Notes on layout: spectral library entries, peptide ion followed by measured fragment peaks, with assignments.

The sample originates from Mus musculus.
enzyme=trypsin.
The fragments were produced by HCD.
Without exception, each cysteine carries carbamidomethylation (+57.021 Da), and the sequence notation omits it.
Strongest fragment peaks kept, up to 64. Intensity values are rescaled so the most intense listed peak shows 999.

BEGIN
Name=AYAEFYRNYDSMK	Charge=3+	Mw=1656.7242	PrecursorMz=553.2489
102.055 27 [E immonium],
104.053 44 [M immonium],
110.072 21,
119.049 32,
120.081 171 [F immonium],
129.102 143 [y1-H2O+],
130.086 125 [y1-NH3+],
136.076 999 [Y immonium],
147.113 183 [y1+],
155.082 13,
173.092 34 [int(AE-CO)],
177.102 55,
193.097 624,
201.087 34 [int(AE)],
205.097 33,
207.113 274 [a2+],
215.139 14,
221.092 112,
233.165 58,
235.108 60 [b2+],
240.134 21,
243.134 62,
247.108 16,
249.124 11,
258.145 61,
261.160 29,
265.118 31,
273.159 11,
275.102 15,
276.155 54,
278.114 66,
278.153 32 [y2+],
293.113 33,
295.144 13,
318.181 45,
323.139 14,
365.185 45 [y3+],
372.218 11,
379.176 11,
385.171 11,
390.202 15,
397.187 20,
406.198 18,
419.229 14,
439.219 118,
447.224 35,
544.258 16,
550.251 40,
568.261 73,
582.293 13,
610.288 14,
612.280 16 [y9++],
676.800 14 [y10++],
681.345 97,
712.317 46 [y11++],
743.430 18,
828.414 33,
859.372 26,
885.435 194,
916.432 13,
988.409 13,
1059.454 57 [y8-NH3+],
1146.485 23,
1249.531 13
END
Probability correct: 99%

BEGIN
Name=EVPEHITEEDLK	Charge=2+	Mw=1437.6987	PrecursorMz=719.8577
101.071 77,
105.034 194,
110.072 500 [H immonium],
115.051 55,
116.071 155,
120.081 292,
129.066 81,
129.102 662 [y1-H2O+],
130.087 379 [y1-NH3+],
133.043 71,
133.061 487,
134.122 47,
134.347 59,
136.076 89,
143.461 44,
147.113 610 [y1+],
165.181 73,
165.188 86,
169.134 862,
183.113 177,
196.855 59,
197.129 931,
199.108 90,
201.124 511 [a2+],
209.056 52,
223.156 86,
226.119 53,
227.067 101,
227.103 627,
229.118 137 [b2+],
242.186 55 [y2-H2O+],
244.093 72,
251.103 170,
251.151 46,
260.197 569 [y2+],
262.047 46,
267.108 87,
270.109 47,
276.064 53,
279.098 200,
294.181 209,
298.176 63 [a3+],
326.171 999 [b3+],
332.418 51,
336.717 47,
340.301 53,
364.161 260 [int(PEH)],
376.150 339,
441.199 96,
441.233 67,
470.751 45,
477.245 49 [int(PEHI)],
492.753 281 [y8++],
605.799 100 [y10++],
648.186 49,
725.310 64,
734.355 253 [y6+],
785.750 49,
844.374 64,
847.439 234 [y7+],
951.406 163,
984.498 99 [y8+],
1210.588 151 [y10+],
1248.776 55
END
Probability correct: 99%

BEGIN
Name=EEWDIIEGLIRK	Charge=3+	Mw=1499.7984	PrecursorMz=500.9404
102.055 200 [a1+],
110.072 174,
111.044 28,
120.081 167,
129.066 63,
129.103 160 [y1-H2O+],
130.065 171,
130.086 100 [y1-NH3+],
132.081 155,
133.086 108,
134.238 45,
136.076 37,
143.118 29,
147.113 58 [y1+],
159.092 999 [W immonium],
165.774 39,
165.817 28,
167.082 61,
170.061 166,
182.996 27,
183.113 44,
185.129 36,
187.087 120,
195.077 161,
196.874 32,
199.181 109 [int(II-CO)],
200.467 30,
201.124 336 [int(DI-CO)],
213.087 125,
215.140 49 [int(IE-CO)],
227.176 45 [int(II)],
229.118 145 [int(DI)],
231.098 195 [a2+],
241.082 204 [b2-H2O+],
243.134 37 [int(IE)],
259.093 28 [b2+],
285.087 168,
288.204 35,
300.156 38 [int(IEG)],
302.113 326 [int(WD)],
303.215 48 [y2+],
314.143 44,
349.221 117 [y6-H2O++],
358.227 33 [y6++],
388.779 32,
409.237 55,
414.769 61 [y7++],
416.298 118 [y3+],
427.162 40 [b3-H2O+],
458.309 161,
471.312 38 [y8++],
528.824 104 [y9++],
542.191 36 [b4-H2O+],
586.403 504 [y5+],
587.351 167,
613.853 30,
698.432 34,
700.438 43,
715.446 713 [y6+],
796.955 30,
828.531 375 [y7+],
941.618 32 [y8+],
1005.817 33,
1056.628 35
END
Probability correct: 99%